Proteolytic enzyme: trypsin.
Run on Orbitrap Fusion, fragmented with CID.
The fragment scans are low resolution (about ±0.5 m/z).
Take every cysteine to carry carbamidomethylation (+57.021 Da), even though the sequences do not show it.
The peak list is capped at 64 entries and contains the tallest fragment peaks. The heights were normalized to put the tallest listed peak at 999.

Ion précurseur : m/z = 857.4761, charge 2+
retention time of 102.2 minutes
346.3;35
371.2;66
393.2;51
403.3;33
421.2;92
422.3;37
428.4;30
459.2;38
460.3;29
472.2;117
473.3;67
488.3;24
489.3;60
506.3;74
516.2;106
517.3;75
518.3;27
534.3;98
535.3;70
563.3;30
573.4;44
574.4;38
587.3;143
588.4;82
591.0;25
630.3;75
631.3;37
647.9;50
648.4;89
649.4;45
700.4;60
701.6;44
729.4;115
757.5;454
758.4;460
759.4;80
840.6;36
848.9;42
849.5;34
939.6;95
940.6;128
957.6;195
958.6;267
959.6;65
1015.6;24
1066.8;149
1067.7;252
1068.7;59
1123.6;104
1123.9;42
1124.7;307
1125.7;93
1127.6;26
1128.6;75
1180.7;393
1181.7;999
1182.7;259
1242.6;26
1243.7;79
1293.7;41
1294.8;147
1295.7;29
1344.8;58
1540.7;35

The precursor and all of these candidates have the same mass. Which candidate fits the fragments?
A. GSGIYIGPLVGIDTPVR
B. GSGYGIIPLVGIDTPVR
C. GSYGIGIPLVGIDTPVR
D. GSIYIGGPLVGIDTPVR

GSIYIGGPLVGIDTPVR, option D. Matches among the b and y ions: 14 for A, 14 for B, 13 for C and 18 for D.

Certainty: secure
Identified fragments: 371.2 y3, 472.2 y4, 587.3 y5, 700.4 y6, 757.5 y7, 1066.8 y10, 1123.6 y11, 1180.7 y12, 591.0 y12²⁺, 1293.7 y13, 421.2 b4, 534.3 b5, 648.4 b7, 957.6 b10, 1127.6 b12, 1242.6 b13, 403.3 b4-H2O, 516.2 b5-H2O, 573.4 b6-H2O, 630.3 b7-H2O, 939.6 b10-H2O, 393.2 a4, 506.3 a5, 563.3 a6, 649.4 b7 isotope